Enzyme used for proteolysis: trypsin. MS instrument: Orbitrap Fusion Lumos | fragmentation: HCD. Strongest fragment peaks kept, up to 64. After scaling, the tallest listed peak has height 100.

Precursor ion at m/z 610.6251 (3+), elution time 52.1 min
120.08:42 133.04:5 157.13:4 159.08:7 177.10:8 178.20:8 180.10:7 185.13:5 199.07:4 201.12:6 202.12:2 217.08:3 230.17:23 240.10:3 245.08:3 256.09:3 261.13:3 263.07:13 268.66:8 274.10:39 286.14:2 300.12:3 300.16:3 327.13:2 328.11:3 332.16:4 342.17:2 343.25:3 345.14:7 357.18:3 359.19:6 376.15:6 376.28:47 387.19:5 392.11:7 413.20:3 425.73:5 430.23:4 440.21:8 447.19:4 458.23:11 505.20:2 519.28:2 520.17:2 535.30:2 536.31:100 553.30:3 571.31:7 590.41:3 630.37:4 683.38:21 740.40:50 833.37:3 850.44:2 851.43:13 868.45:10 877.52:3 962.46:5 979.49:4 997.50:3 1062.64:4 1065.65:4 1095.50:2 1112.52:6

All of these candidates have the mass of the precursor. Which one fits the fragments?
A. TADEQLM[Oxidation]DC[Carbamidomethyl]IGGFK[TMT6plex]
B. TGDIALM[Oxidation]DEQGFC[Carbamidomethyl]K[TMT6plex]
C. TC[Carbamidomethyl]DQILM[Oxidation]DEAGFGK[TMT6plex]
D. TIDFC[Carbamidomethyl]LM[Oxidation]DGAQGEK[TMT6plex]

B = TGDIALM[Oxidation]DEQGFC[Carbamidomethyl]K[TMT6plex].

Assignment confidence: 99%
Fragment matches:
y1: 376.28
y2: 536.31
y2++: 268.66
y3: 683.38
y4: 740.40
y5: 868.45
y6: 997.50
y7: 1112.52
b2: 159.08
b3: 274.10
b4: 387.19
b5: 458.23
b6: 571.31
b8: 833.37
y2-NH3: 519.28
y5-NH3: 851.43
y6-H2O: 979.49
y7-NH3: 1095.50
b3-H2O: 256.09
b5-H2O: 440.21
b6-H2O: 553.30
a4: 359.19
a5: 430.23
int(IA-CO): 157.13
int(IA): 185.13
int(DE-CO): 217.08
int(DE): 245.08
int(LM[Oxidation]): 261.13
int(M[Oxidation]D): 263.07
int(GDI): 286.14
int(DIA): 300.16
int(ALM[Oxidation]): 332.16
int(GDIA): 357.18
int(LM[Oxidation]D): 376.15
int(M[Oxidation]DE): 392.11
int(ALM[Oxidation]D): 447.19
int(LM[Oxidation]DE): 505.20
int(M[Oxidation]DEQ): 520.17
F immonium: 120.08
C(cam) immonium: 133.04
cleaved tag: 230.17